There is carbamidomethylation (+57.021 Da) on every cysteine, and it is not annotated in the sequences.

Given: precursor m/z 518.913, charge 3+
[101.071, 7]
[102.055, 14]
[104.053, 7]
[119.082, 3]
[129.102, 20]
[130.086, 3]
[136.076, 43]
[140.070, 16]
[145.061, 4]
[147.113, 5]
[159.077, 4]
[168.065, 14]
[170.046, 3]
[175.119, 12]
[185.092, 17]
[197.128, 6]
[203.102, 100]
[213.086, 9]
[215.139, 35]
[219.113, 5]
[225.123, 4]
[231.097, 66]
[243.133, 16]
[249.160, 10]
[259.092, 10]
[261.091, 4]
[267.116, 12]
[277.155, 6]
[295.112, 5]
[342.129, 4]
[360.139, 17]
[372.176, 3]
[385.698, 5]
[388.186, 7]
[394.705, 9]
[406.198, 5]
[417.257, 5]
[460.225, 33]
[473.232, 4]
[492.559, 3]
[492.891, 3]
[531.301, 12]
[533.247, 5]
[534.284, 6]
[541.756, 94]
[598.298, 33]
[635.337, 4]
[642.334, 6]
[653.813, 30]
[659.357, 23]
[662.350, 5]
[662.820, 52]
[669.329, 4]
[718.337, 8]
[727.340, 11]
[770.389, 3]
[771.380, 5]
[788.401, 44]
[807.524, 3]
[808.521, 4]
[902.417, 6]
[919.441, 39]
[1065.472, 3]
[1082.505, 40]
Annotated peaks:
y1 175.119
y3 417.257
y4 531.301
y5 659.357
y6 788.401
y6++ 394.705
y7 919.441
y7++ 460.225
y8 1082.505
y8++ 541.756
y9++ 598.298
y10++ 662.820
y11++ 727.340
b2 231.097
b3 360.139
y5-NH3 642.334
y6-H2O 770.389
y6-NH3 771.380
y6-H2O++ 385.698
y7-NH3 902.417
y8-NH3 1065.472
y8-NH3++ 533.247
y10-H2O++ 653.813
y11-H2O++ 718.337
b2-H2O 213.086
b3-H2O 342.129
a2 203.102
int. EI-CO 215.139
int. EI-H2O 225.123
int. EI 243.133
int. IY-CO 249.160
int. EE 259.092
int. ME 261.091
int. YM-CO 267.116
int. IY 277.155
int. YM 295.112
int. EEI 372.176
int. EIY-H2O 388.186
int. EIY 406.198
Q immonium 101.071
E immonium 102.055
M immonium 104.053
Y immonium 136.076
Top candidate: TEEIYMEQNNKR 99%
Calculated monoisotopic mass: 1553.7144 Da
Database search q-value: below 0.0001
Observed mass: 1553.717 Da
Order not shown by the fragments: N10-K11

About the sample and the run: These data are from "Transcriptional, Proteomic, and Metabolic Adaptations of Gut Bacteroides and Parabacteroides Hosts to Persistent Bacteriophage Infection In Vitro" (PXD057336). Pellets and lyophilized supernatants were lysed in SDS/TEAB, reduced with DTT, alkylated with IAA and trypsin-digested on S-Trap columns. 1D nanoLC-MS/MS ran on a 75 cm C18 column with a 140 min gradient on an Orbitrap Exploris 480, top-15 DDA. Digestion: trypsin. Fragmentation was carried out by HCD, with Orbitrap Exploris 480 as the instrument.